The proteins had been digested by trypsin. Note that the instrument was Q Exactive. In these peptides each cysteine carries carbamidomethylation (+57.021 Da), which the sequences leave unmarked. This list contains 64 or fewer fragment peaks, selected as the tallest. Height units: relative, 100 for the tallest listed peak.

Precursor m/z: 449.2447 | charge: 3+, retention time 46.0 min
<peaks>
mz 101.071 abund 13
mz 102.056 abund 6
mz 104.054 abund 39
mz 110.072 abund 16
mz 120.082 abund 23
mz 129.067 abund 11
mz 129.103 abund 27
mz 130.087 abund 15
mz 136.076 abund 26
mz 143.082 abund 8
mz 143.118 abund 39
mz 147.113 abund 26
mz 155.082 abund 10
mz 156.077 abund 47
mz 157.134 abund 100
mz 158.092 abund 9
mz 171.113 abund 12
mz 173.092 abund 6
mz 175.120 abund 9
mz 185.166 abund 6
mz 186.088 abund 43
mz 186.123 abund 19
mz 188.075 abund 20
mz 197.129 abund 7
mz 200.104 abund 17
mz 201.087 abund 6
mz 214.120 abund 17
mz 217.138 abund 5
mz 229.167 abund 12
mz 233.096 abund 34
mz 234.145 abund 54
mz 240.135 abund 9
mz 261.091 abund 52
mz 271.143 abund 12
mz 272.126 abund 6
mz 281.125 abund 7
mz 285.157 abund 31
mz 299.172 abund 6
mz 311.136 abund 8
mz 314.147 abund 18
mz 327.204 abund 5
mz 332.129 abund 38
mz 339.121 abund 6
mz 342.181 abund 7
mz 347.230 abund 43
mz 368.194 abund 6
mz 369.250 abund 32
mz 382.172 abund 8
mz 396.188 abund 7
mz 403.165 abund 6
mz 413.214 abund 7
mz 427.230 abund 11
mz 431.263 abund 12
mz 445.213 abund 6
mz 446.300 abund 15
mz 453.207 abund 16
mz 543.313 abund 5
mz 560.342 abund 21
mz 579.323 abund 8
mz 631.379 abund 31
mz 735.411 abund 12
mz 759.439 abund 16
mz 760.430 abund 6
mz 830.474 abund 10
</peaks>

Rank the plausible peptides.
AIMEAAGAANVLSK (secure)

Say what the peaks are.
E immonium (102.06); M immonium (104.05); y1-H2O (129.10); y1-NH3 (130.09); y1 (147.11); a2 (157.13); int(AAG) (200.10); y2 (234.15); int(AAGA) (271.14); int(EAA) (272.13); int(ANV) (285.16); int(GAAN) (314.15); int(NVL) (327.20); int(MEA) (332.13); y3 (347.23); int(MEAA) (403.17); b4 (445.21); y4 (446.30); y5-NH3 (543.31); y5 (560.34); y6 (631.38); y8 (759.44); y9 (830.47)